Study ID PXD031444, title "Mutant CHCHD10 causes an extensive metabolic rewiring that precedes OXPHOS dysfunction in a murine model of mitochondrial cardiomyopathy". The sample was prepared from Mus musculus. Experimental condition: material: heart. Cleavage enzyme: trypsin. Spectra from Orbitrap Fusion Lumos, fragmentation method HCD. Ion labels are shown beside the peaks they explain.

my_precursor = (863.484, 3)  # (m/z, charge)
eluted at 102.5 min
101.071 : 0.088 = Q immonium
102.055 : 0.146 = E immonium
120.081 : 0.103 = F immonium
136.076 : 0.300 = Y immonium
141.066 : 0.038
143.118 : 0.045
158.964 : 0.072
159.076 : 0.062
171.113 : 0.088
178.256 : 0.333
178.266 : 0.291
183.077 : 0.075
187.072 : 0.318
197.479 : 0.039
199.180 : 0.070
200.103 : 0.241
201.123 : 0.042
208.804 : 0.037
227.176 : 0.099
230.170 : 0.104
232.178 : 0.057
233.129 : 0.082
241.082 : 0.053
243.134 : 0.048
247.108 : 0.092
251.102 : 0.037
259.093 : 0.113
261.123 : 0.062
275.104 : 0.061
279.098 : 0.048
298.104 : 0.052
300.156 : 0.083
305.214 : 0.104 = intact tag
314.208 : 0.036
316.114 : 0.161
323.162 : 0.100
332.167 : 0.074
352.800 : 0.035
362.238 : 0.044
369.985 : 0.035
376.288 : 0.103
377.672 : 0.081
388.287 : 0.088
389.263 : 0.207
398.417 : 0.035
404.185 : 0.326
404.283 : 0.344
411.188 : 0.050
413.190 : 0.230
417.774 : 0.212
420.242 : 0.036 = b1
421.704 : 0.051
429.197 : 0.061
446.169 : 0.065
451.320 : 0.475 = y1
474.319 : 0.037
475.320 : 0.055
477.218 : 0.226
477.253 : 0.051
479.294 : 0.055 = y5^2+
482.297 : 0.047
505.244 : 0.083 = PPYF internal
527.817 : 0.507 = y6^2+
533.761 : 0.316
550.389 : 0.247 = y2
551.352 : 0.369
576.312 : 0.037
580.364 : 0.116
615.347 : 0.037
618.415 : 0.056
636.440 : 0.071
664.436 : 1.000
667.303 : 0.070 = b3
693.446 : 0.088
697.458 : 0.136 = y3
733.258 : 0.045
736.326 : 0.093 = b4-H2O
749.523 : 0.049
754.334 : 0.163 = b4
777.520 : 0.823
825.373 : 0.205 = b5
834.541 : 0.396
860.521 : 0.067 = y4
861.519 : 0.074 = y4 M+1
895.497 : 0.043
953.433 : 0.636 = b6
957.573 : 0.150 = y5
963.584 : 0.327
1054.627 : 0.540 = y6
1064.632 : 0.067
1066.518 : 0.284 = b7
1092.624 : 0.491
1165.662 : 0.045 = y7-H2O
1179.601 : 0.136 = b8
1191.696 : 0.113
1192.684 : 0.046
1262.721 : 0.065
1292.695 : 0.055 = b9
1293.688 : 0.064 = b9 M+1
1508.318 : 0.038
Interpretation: [TMTpro]-DSC[Carbamidomethyl]SAQILILEPPYFVK[TMTpro]
Probability correct: 99%
Modifications: a TMTpro tag on the N-terminus, carbamidomethylation on C3 and a TMTpro tag on K17
Elemental formula: C107[13C]14H192N22[15N]4O33S
Calculated monoisotopic mass: 2587.4217 Da
Backbone bonds with an ion: 14 of 16
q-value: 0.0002
Protein match: Titin (Ttn, A2ASS6)
Residues: 8837-8853
Organism: Mus musculus
Measured neutral mass: 2587.430 Da
Order not fixed by the main ion series: S2-C3, L10-E11